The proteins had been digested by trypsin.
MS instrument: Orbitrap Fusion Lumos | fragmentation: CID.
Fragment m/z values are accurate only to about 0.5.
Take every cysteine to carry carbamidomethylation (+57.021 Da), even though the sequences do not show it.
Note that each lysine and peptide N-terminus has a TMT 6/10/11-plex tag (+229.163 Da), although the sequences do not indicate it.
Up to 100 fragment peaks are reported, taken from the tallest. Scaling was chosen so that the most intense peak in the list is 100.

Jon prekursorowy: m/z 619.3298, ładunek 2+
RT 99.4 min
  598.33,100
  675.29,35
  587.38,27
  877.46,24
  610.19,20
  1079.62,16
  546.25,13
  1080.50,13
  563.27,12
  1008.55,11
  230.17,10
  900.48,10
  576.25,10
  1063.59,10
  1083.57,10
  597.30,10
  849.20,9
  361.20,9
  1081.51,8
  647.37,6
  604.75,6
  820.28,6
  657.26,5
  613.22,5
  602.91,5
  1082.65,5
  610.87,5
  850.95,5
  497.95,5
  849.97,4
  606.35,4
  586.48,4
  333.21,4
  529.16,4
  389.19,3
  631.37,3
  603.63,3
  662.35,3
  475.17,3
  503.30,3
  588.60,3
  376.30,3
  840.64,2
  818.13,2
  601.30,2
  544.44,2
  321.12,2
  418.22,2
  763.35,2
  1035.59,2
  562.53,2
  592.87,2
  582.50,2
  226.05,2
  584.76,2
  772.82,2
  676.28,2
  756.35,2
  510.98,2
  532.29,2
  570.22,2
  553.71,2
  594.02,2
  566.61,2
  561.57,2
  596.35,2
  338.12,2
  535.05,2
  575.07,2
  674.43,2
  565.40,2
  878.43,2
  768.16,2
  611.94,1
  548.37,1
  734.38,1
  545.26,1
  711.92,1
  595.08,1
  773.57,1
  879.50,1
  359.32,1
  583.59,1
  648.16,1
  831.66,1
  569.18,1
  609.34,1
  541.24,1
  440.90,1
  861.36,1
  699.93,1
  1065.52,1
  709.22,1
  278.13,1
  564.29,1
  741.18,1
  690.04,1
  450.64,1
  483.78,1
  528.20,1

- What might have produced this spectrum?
  MGGTVPQYR
Probability correct: 0.99

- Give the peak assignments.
  563.27 = y4, 662.35 = y5 +V, 763.35 = y6 +T, 877.46 = y8 +GG, 361.20 = b1 +M, 418.22 = b2 +G, 475.17 = b3 +G, 576.25 = b4 +T, 675.29 = b5 +V, 900.48 = b7 +PQ, 1063.59 = b8 +Y, 321.12 = y2-NH3, 546.25 = y4-NH3, 657.26 = b5-H2O, 333.21 = a1, 647.37 = a5, 1035.59 = a8, 610.19 = parent-H2O 2+, 564.29 = y4 isotope, 676.28 = b5 isotope, 878.43 = y8 isotope

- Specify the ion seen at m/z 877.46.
  The signal at m/z 877.46 is annotated y8: the last 8 residues (GGTVPQYR), charge 1+.

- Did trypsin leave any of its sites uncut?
  It has none.

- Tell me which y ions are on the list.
  y4, y5, y6 and y8.